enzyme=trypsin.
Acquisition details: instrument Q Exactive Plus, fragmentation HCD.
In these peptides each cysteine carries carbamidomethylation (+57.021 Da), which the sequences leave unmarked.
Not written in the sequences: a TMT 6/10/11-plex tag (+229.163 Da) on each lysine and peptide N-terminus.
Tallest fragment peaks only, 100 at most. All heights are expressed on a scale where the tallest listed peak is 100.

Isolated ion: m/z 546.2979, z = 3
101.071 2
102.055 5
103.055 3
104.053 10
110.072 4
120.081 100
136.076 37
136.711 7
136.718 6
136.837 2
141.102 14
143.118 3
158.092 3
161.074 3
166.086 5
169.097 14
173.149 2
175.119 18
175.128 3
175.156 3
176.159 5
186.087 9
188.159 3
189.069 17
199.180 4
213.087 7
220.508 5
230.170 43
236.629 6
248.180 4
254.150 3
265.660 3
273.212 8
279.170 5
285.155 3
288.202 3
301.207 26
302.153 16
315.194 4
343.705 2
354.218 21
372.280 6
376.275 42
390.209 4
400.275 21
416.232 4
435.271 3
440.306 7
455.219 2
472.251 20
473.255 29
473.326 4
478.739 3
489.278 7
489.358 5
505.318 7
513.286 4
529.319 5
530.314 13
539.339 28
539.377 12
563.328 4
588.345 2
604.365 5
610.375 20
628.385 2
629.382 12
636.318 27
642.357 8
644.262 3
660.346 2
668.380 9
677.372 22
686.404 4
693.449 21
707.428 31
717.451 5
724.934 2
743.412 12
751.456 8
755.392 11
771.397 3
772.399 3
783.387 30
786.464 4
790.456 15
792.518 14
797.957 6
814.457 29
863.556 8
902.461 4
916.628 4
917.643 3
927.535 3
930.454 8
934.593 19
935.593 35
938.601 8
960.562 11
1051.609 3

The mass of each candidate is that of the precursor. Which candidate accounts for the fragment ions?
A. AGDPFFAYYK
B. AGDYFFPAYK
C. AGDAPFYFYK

B, i.e. AGDYFFPAYK.

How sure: very high, 99%
Interpreted peaks: imm(F) (120.081), imm(Y) (136.076), whole tag (230.170), a1 (273.212), b1 (301.207), y4++ (354.218), y1 (376.275), b3 (473.255), y2 (539.339), y3 (610.375), b4 (636.318), y4 (707.428), a5 (755.392), b5 (783.387), a6 (902.461), b6 (930.454)